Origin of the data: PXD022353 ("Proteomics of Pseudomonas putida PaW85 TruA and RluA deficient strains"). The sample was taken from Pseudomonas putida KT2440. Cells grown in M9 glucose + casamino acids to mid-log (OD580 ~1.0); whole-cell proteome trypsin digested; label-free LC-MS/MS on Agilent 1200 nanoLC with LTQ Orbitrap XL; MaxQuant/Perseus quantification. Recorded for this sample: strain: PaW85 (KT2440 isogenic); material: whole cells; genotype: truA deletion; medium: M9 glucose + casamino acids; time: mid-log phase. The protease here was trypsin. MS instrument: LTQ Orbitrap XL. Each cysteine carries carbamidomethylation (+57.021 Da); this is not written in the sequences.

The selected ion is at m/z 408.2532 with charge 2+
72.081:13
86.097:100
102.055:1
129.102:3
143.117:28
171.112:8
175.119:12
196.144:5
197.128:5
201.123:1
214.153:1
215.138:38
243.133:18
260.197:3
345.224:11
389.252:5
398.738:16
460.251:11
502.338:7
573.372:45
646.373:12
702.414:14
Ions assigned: 175.119 = y1; 389.252 = y3; 502.338 = y4; 573.372 = y5; 702.414 = y6; 243.133 = b2; 215.138 = a2; 86.097 = imm. L/I; 102.055 = imm. E
Candidate peptides:
* LEALTIR, fair
* LEALTLR, speculative
Measured neutral mass: 814.492 Da